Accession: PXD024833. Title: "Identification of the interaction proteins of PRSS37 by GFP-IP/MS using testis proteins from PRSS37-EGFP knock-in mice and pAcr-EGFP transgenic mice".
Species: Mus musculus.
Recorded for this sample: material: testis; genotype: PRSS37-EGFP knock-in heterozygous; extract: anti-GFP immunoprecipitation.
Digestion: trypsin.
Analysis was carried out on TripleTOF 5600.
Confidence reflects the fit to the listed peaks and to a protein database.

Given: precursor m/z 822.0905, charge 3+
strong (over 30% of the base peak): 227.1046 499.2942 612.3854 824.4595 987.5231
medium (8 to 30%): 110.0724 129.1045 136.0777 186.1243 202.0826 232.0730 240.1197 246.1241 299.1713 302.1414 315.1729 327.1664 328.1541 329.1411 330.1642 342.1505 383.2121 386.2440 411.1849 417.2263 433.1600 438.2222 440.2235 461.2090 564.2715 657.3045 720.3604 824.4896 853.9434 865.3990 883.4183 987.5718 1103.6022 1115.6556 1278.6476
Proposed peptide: LSNVAC(cam)IPETTYKYPDLPINR
Confidence in the match: strong
PTMs: carbamidomethylation on C6
Backbone bonds with an ion: 5 of 20
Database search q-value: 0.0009
Residues whose order the peaks leave open: L1-I7, P8-K13, P15-D16, P18-R21
Matched peaks:
| m/z | ion |
|---|---|
| 136.0777 | immonium Y |
| 499.2942 | y4 |
| 612.3854 | y5 |
| 824.4595 | y7 |
| 853.9434 | y14++ |
| 987.5231 | y8 |